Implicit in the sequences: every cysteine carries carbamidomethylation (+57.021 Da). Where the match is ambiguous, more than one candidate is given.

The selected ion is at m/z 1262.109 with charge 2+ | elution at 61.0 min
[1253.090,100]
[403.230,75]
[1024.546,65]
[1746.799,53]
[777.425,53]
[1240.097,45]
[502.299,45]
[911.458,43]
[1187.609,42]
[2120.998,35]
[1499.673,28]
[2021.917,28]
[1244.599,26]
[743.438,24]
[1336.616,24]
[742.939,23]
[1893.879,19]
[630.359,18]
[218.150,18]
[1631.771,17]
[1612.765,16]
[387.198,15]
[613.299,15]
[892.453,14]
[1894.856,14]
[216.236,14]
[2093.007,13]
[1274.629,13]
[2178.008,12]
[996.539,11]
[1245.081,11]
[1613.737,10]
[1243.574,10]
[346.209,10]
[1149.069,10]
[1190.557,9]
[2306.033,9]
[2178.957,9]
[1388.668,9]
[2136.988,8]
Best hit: [Acetyl]-TSRPENAIIYSNNEDFQVGQAK - 75% or anything else - 25%
Marked peaks: y2 +AK (218.150); y3 +Q (346.209); y4 +G (403.230); y5 +V (502.299); y6 +Q (630.359); y7 +F (777.425); y8 +D (892.453); y12 (1336.616); y13 +Y (1499.673); y14 +I (1612.765); b3 +[Acetyl]-TSR (387.198); b5 +PE (613.299); b8 +NAI (911.458); b9 +I (1024.546); b10 +Y (1187.609); b11 +S (1274.629); b12 +N (1388.668); b14 +NE (1631.771); b15 +D (1746.799); b16 +F (1893.879); b17 +Q (2021.917); b18 +V (2120.998); b19 +G (2178.008); b14-H2O (1613.737); a18 (2093.007); parent-H2O++ (1253.090)

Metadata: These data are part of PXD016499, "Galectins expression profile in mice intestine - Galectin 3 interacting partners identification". Organism(s): Mus musculus. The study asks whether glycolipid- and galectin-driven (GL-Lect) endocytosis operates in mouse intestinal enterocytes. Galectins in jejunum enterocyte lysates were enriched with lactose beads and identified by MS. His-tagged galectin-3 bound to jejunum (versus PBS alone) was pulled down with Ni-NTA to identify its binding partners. Recorded for this sample: strain: C57BL/6; material: jejunum enterocytes. The digesting enzyme was trypsin. Fragment ions were generated by HCD.